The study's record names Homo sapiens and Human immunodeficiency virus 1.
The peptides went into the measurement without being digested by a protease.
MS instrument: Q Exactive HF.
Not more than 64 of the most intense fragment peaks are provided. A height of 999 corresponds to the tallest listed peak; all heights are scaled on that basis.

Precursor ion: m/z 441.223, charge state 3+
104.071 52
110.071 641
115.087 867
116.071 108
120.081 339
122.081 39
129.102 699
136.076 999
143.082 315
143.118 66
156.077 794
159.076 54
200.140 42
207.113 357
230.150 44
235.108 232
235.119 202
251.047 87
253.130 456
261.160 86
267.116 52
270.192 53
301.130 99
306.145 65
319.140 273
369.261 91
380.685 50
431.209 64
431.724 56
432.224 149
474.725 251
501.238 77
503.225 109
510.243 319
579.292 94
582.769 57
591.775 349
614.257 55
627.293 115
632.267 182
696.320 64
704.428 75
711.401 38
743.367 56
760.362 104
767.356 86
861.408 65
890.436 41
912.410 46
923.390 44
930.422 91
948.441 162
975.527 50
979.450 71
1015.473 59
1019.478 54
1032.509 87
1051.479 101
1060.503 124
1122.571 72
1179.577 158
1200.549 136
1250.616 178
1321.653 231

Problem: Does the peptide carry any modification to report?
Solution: None.

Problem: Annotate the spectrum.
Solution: 110.071 [imm H], 115.087 [a2], 120.081 [imm F], 136.076 [imm Y], 143.082 [b2], 156.077 [y1], 200.140 [b4(2+)], 261.160 [int(FI)], 301.130 [y2-H2O], 319.140 [y2], 432.224 [y3], 579.292 [y4], 743.367 [b7], 890.436 [b8], 923.390 [y7], 1051.479 [y8], 1179.577 [y9], 1250.616 [y10], 1321.653 [prec]

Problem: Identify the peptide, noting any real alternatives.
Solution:
- AAKKDNDFIYH, probability 99%
Another precursor seems to contribute: AAYASTKESYPH, charge 3, m/z 442.21; its peaks: 253.130 [y2], 306.145 [b3], 503.225 [y4], 632.267 [y5], 760.362 [y6], 861.408 [y7], 948.441 [y8], 1019.478 [y9]